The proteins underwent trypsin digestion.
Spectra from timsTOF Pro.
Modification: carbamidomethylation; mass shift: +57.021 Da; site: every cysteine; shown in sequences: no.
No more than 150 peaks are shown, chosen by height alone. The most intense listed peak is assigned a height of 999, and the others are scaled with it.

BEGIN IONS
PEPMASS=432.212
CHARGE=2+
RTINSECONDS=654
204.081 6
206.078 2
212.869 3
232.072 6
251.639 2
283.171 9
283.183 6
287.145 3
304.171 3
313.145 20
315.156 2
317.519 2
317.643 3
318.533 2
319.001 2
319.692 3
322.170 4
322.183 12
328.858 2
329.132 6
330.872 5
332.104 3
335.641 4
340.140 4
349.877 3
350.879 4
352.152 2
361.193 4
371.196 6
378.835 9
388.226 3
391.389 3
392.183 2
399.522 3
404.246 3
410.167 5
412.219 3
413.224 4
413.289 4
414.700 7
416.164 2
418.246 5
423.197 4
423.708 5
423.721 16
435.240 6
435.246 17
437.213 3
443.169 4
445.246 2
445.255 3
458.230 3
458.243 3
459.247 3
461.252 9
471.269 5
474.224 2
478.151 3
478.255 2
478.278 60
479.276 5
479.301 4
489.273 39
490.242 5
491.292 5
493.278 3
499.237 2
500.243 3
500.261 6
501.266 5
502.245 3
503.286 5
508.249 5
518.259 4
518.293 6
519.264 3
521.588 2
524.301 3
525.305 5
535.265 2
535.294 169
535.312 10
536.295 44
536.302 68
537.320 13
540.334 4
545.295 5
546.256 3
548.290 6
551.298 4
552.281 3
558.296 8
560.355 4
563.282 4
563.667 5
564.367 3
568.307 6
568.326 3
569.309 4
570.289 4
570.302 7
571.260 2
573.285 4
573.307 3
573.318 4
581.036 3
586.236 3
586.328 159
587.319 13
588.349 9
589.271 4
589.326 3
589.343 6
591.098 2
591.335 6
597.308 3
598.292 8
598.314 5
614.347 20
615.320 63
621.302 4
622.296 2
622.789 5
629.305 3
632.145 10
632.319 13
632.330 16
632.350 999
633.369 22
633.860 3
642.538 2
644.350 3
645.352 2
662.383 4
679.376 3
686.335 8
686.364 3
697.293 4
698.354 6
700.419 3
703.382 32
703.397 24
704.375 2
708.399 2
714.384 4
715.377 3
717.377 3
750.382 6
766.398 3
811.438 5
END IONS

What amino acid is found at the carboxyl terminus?
Residue: arginine (R).

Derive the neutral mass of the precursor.
By the relation M = (m/z − 1.00728) × 2, M is 862.409 Da.

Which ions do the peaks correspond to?
322.183 is y2 +FR | 478.278 is y4 +GV | 535.294 is y5 +G | 632.350 is y6 +P | 703.382 is y7 +A | 232.072 is b2 +CA | 443.169 is b5 +PGG | 461.252 is y4-NH3 | 518.259 is y5-NH3 | 615.320 is y6-NH3 | 686.364 is y7-NH3 | 204.081 is a2 | 423.197 is precursor-H2O++ | 536.295 is y5 M+1 | 536.302 is y5 M+1

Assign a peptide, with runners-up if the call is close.
1) CAPGGVFR	near certain, 99%

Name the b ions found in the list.
b2 and b5.

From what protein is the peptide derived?
TonB-dependent receptor (B7Z12_04995, A0A258DB16), residues 498 to 505 (shared; other genes: 1).

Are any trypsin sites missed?
No, none.

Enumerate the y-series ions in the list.
y2, y4, y5, y6 and y7.